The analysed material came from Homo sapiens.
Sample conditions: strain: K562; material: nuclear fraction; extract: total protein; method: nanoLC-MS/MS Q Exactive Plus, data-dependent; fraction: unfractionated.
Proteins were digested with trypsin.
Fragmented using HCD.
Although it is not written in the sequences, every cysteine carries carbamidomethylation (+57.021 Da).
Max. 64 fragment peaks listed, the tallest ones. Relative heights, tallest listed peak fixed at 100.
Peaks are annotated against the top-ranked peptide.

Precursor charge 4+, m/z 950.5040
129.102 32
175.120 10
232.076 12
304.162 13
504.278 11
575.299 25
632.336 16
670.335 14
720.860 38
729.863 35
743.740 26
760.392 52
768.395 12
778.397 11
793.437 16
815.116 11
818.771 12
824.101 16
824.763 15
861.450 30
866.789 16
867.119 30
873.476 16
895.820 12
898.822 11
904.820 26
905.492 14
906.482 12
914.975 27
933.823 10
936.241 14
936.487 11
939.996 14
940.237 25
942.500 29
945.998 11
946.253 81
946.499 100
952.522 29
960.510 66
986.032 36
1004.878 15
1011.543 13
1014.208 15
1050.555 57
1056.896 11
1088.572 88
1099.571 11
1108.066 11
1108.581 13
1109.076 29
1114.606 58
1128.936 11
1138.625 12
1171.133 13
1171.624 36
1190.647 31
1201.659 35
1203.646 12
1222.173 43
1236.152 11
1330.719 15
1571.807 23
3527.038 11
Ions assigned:
175.120 → y1+
304.162 → y2+
504.278 → y4+
632.336 → y5+
760.392 → y6+
873.476 → y7+
960.510 → y8+
1088.572 → y9+
1201.659 → y10+
793.437 → y13++
986.032 → y17++
1050.555 → y18++
1114.606 → y19++
232.076 → b2+
1011.543 → b10+
729.863 → b14++
1571.807 → b15+
914.975 → b17++
1171.624 → b22++
824.101 → b23+++
866.789 → b24+++
942.500 → y8-H2O+
905.492 → y15-NH3++
670.335 → b13-H2O++
720.860 → b14-H2O++
945.998 → precursor-H2O++++
946.253 → precursor-NH3++++
867.119 → b24+++ isotope
946.499 → precursor-NH3++++ isotope
Rank 1: ACGVSRPVIACSVTIKEGSQLKQQIQSIQQSIER, 0.99
Molecular formula: C159H276N50O53S2
Error: -0.3 ppm
Share of listed intensity explained: 62%
Protein match: NHP2-like protein 1 (SNU13, P55769)
Stretches of unproven order: A1-C2, G3-A10, C11-T14, G18-L21, S31-I32